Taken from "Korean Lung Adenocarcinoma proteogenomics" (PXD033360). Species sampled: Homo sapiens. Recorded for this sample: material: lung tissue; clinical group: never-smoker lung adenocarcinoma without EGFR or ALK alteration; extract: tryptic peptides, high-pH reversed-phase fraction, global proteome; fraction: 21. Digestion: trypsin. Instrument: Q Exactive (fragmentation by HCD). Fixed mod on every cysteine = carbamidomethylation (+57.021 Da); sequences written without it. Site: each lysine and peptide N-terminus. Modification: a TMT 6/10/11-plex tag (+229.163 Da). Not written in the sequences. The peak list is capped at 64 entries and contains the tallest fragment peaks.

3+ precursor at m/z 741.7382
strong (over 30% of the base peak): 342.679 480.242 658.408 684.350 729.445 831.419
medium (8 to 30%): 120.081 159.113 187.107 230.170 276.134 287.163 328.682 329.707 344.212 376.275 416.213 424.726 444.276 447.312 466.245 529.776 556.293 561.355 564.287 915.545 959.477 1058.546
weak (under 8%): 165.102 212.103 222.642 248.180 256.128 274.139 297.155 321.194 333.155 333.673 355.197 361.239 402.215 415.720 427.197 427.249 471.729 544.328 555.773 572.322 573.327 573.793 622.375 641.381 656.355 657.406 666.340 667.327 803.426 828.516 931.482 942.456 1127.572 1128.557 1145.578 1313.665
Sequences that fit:
1) NM[Oxidation]EQFQVSVSVAPNAK - 90%
Modified residues: oxidation on M2; Explained intensity: 57%; Backbone bonds with an ion: 8 of 15; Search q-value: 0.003; From protein: Inter-alpha-trypsin inhibitor heavy chain H4 (ITIH4, Q14624); Position in protein: 124-139; Organism: Homo sapiens; Residues the ladder does not order: M2-V9
Peak labels: 658.408 (y4), 684.350 (b4-CH4SO), 729.445 (y5), 831.419 (b5-CH4SO), 959.477 (b6-CH4SO), 230.170 (cleaved tag), 561.355 (y3), 447.312 (y2), 376.275 (y1), 120.081 (F immonium), 915.545 (y7), 329.707 (y4²⁺), 556.293 (b3-CH4SO), 1058.546 (b7-CH4SO), 344.212 (b1), 427.249 (b2-CH4SO), 256.128 (internal SVS-H2O), 828.516 (y6), 544.328 (y3-NH3), 321.194 (y4-NH3²⁺), 1145.578 (b8-CH4SO), 931.482 (y15-H2O²⁺), 641.381 (y4-NH3), 355.197 (internal SVAP), 274.139 (internal SVS)